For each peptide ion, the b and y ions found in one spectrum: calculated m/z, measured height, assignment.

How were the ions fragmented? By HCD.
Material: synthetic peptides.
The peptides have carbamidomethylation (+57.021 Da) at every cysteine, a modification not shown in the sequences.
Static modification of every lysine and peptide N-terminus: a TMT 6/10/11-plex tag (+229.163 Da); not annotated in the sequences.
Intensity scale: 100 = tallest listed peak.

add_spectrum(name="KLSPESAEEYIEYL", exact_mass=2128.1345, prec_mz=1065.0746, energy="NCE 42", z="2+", mz=[132.102,295.165,586.358,587.428,650.879,700.512,715.401,787.544,796.932,1013.640,1100.672,1171.709,1300.751,1429.794], intensity=[7.0,10.0,58.0,43.0,100.0,19.0,61.0,23.0,4.0,8.0,5.0,4.0,6.0,4.0], ion=["y(1)","y(2)","b(7)²⁺","b(1)","b(8)²⁺","b(2)","b(9)²⁺","b(3)","b(10)²⁺","b(5)","b(6)","b(7)","b(8)","b(9)"])

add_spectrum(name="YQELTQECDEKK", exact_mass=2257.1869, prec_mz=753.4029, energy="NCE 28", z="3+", mz=[367.270,376.276,393.234,431.792,489.305,521.292,569.321,633.842,650.335,697.871,748.395,763.419,804.937,864.466,869.458,933.488,941.966,1121.568,1396.625], intensity=[20.0,20.0,20.0,100.0,6.7,6.7,26.7,13.3,20.0,13.3,40.0,13.3,26.7,6.7,13.3,26.7,6.7,6.7,13.3], ion=["y(2)²⁺","y(1)","b(1)","y(3)²⁺","y(4)²⁺","b(2)","y(5)²⁺","y(6)²⁺","b(3)","y(7)²⁺","y(8)²⁺","b(4)","y(9)²⁺","b(5)","y(10)²⁺","y(11)²⁺","b(11)²⁺","b(7)","b(9)"])

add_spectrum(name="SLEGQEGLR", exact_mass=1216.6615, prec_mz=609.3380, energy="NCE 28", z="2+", mz=[175.119,317.202,345.224,430.286,474.267,559.329,616.350,659.347,744.409,788.390,873.452,901.474,930.473,1043.557], intensity=[71.0,28.0,100.0,20.0,7.0,68.0,9.0,75.0,30.0,20.0,72.0,19.0,48.0,34.0], ion=["y(1)","b(1)","y(3)","b(2)","y(4)","b(3)","b(4)","y(6)","b(5)","y(7)","b(6)","y(8)","b(7)","b(8)"])

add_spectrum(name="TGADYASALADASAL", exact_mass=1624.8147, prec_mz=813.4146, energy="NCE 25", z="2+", mz=[132.102,203.139,290.171,361.208,476.235,547.272,574.303,737.367,808.404,895.436,966.473,1079.557,1150.594,1265.621,1336.658], intensity=[4.2,10.4,8.3,4.2,4.2,4.2,10.4,12.5,47.9,22.9,100.0,45.8,25.0,16.7,10.4], ion=["y(1)","y(2)","y(3)","y(4)","y(5)","y(6)","b(4)","b(5)","b(6)","b(7)","b(8)","b(9)","b(10)","b(11)","b(12)"])

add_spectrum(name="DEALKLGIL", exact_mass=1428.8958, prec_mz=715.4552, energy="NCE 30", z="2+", mz=[245.186,345.197,474.240,508.313,545.277,564.855,593.366,649.908,658.361,772.549,885.633,956.671,1085.713], intensity=[3.0,13.0,9.0,20.0,6.0,35.0,42.0,100.0,7.0,5.0,5.0,6.0,8.0], ion=["y(2)","b(1)","b(2)","b(5)²⁺","b(3)","b(6)²⁺","b(7)²⁺","b(8)²⁺","b(4)","y(5)","y(6)","y(7)","y(8)"])

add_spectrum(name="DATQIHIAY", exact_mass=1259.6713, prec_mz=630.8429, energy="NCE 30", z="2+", mz=[182.081,253.118,448.245,503.261,504.787,540.306,645.341,758.425,895.484], intensity=[1.0,1.0,100.0,3.0,29.0,21.0,9.0,16.0,2.0], ion=["y(1)","y(2)","b(6)²⁺","y(4)","b(7)²⁺","b(8)²⁺","b(4)","b(5)","b(6)"])

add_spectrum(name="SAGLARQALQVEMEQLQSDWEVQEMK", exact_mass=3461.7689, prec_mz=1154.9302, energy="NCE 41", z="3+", mz=[317.202,376.276,388.239,445.261,492.793,507.316,549.335,558.345,613.364,629.382,636.359,662.899,727.420,764.417,785.483,792.940,857.461,863.486,921.491,978.033,992.528,1097.663,1178.608], intensity=[21.0,100.0,11.0,21.0,6.0,58.0,15.0,26.0,55.0,14.0,44.0,15.0,84.0,45.0,7.0,19.0,42.0,28.0,15.0,12.0,15.0,7.0,8.0], ion=["b(1)","y(1)","b(2)","b(3)","b(8)²⁺","y(2)","b(9)²⁺","b(4)","b(10)²⁺","b(5)","y(3)","b(11)²⁺","b(12)²⁺","y(4)","b(6)","b(13)²⁺","b(14)²⁺","y(5)","b(15)²⁺","b(16)²⁺","y(6)","b(9)","y(7)"])

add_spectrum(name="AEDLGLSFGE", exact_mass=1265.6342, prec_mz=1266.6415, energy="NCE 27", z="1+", mz=[301.207,430.250,545.277,658.361,715.382,828.466,915.498,1062.567,1119.588], intensity=[6.0,19.0,73.0,44.0,40.0,100.0,82.0,58.0,37.0], ion=["b(1)","b(2)","b(3)","b(4)","b(5)","b(6)","b(7)","b(8)","b(9)"])

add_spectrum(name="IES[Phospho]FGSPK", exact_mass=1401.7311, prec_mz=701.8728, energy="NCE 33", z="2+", mz=[343.254,376.276,472.297,473.328,560.361,617.382,764.450,843.385,930.417], intensity=[45.0,47.0,45.0,100.0,15.0,20.0,27.0,3.0,3.0], ion=["b(1)","y(1)","b(2)","y(2)","y(3)","y(4)","y(5)","b(5)","b(6)"])